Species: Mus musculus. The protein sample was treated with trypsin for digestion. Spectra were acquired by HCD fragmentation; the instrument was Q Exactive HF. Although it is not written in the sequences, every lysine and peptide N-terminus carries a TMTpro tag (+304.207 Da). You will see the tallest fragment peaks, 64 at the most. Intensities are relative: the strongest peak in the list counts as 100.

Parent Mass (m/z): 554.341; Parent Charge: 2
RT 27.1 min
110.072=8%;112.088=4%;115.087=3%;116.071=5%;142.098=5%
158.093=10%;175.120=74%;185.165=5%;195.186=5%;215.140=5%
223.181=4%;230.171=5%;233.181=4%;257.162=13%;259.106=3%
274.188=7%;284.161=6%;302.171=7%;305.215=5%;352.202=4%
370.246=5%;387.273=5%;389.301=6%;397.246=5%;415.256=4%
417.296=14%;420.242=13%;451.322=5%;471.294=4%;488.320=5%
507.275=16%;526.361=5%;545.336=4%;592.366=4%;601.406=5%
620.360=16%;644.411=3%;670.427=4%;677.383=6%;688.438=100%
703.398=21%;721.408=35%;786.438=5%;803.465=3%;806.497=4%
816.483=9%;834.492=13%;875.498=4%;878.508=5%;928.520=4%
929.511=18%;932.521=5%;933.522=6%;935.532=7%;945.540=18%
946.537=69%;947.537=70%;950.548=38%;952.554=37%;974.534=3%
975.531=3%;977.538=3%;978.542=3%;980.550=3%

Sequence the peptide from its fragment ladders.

Since the precursor at m/z 554.341 has charge 2+, its neutral mass is 1106.667 Da.

The y series is read from the C-terminus and starts from water plus a proton (19.018):
y1 175.120: +156.102 = R
y2 274.188: +99.068 = V
y3 387.273: +113.085 = L/I
y4 488.320: +101.047 = T
y5 601.406: +113.086 = L/I
y6 688.438: +87.032 = S
Spacing between the final y ion and MH+: 419.24 = D with the terminal +304.21

b ladder, starting at 1.007 for a proton, read from the N-terminus:
b1 420.242: +419.235 = D with the terminal +304.21
b2 507.275: +87.033 = S
b3 620.360: +113.085 = L/I
b4 721.408: +101.048 = T
b5 834.492: +113.084 = L/I
Gap between the last b ion and the whole peptide (MH+, less water): 255.17 = possibly R + V

Answer: the peptide is DSLTLVR, with calculated mass 1106.662 Da. Caveat: nothing in these steps tells L from I.

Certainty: 99%
Interpreted peaks:
| m/z | ion |
|---|---|
| 112.088 | immonium R-NH3 |
| 158.093 | y1-NH3 |
| 175.120 | y1 |
| 215.140 | internal LT |
| 257.162 | y2-NH3 |
| 274.188 | y2 |
| 284.161 | internal SLT-H2O |
| 302.171 | internal SLT |
| 305.215 | tag ion |
| 370.246 | y3-NH3 |
| 387.273 | y3 |
| 415.256 | internal SLTL |
| 420.242 | b1 |
| 471.294 | y4-NH3 |
| 488.320 | y4 |
| 507.275 | b2 |
| 545.336 | p-H2O++ |
| 592.366 | a3 |
| 601.406 | y5 |
| 620.360 | b3 |
| 670.427 | y6-H2O |
| 688.438 | y6 |
| 703.398 | b4-H2O |
| 721.408 | b4 |
| 806.497 | a5 |
| 816.483 | b5-H2O |
| 834.492 | b5 |